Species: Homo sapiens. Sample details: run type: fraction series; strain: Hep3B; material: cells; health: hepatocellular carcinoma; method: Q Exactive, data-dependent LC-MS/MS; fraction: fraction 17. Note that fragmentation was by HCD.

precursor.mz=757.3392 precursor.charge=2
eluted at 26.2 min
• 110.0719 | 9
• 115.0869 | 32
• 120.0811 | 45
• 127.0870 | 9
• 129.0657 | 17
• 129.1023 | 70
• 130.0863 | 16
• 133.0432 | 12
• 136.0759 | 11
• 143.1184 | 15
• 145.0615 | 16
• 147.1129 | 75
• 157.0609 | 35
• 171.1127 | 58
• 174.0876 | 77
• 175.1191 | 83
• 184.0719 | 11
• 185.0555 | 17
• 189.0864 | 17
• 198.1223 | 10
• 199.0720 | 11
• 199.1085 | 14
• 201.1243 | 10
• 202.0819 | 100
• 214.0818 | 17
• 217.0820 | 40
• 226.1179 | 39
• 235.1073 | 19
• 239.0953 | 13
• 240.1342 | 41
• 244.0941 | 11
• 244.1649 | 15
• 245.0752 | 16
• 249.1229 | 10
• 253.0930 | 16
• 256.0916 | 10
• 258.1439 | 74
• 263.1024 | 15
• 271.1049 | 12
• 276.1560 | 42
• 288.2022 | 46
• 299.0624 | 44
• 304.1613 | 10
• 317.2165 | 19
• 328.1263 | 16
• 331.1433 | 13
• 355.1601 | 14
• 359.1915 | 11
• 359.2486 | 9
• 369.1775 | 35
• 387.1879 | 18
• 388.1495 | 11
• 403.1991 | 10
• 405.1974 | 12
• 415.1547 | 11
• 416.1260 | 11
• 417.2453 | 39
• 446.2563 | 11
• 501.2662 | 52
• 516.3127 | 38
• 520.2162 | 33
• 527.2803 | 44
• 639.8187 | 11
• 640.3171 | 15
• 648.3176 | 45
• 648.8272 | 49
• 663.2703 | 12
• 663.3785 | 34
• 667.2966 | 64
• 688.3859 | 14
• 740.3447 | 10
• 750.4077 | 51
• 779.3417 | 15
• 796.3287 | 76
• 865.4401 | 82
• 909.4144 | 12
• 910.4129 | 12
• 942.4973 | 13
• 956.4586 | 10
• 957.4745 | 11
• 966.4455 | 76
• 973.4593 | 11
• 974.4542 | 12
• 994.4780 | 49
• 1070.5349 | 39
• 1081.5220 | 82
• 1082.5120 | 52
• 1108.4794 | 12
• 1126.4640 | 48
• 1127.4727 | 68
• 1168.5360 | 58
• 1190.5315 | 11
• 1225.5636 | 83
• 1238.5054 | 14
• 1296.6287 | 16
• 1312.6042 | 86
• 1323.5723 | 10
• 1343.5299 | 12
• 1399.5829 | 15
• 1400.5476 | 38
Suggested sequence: NSSGSSEDSFVEIR
Assignment confidence: firm, 99%
Modified residues: none
Chemical formula: C61H96N18O27
Matched intensity: 34%
Backbone bonds with an ion: 12 of 13
Protein's organism: Homo sapiens
Neutral mass: 1512.664 Da
Fragment assignments:
ion	m/z
y1	175.1191
y2	288.2022
y3	417.2453
y4	516.3127
y5	663.3785
y6	750.4077
y7	865.4401
y8	994.4780
y9	1081.5220
y10	1168.5360
y11	1225.5636
y12	1312.6042
b2	202.0819
b2-H2O	184.0719
b2-NH3	185.0555
b3-H2O	271.1049
b4-H2O	328.1263
b5-H2O	415.1547
a2	174.0876
F immonium	120.0811
Further peaks fit a co-eluting peptide: LGSEC(cam)GIEFDEEK (2+, m/z 756.83): y1 147.1129, b2 171.1127, b3 258.1439, y2 276.1560, b4 387.1879, y3 405.1974, y5 667.2966, y6 796.3287, y7 909.4144, y8 966.4455, y9 1126.4640